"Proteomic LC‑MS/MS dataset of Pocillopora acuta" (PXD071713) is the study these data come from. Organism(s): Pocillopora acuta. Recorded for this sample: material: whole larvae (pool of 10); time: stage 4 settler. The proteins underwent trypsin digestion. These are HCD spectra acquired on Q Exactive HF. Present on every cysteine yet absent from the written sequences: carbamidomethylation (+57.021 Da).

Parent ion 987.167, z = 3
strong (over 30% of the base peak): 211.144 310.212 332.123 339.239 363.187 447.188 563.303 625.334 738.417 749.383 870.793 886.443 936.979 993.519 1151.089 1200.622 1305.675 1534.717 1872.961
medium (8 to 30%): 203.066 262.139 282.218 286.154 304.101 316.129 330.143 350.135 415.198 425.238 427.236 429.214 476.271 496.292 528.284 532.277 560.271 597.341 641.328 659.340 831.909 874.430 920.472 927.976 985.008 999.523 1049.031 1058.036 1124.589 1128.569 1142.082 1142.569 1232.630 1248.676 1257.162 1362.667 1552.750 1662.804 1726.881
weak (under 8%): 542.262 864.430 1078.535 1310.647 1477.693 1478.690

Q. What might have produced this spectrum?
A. {"DSFPLVWELPLKGDSFELHWSITDK": "99%"}

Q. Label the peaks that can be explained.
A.
203.066	b(2)
211.144	int. PL
262.139	y(2)
286.154	int. VW
310.212	int. PLV
316.129	int. WE
332.123	b(3)-H2O
339.239	int. PLK
350.135	b(3)
363.187	y(3)
415.198	int. VWE
429.214	int. WEL
447.188	b(4)
476.271	y(4)
496.292	int. PLVW
528.284	int. LVWE
532.277	a(5)
542.262	b(5)-H2O
560.271	b(5)
563.303	y(5)
625.334	int. PLVWE
641.328	b(6)-H2O
659.340	b(6)
738.417	int. PLVWEL
749.383	y(6)
831.909	y(14)++
870.793	y(22)+++
886.443	y(7)
927.976	y(16)-H2O++
936.979	y(16)++
985.008	y(17)-NH3++
993.519	y(17)++
999.523	y(8)
1049.031	y(18)-H2O++
1058.036	y(18)++
1128.569	y(9)
1142.082	y(19)-H2O++
1142.569	y(19)-NH3++
1151.089	y(19)++
1200.622	y(20)++
1257.162	y(21)++
1305.675	y(22)++
1362.667	y(11)
1477.693	y(12)
1478.690	y(12) M+1
1534.717	y(13)
1662.804	y(14)
1872.961	y(16)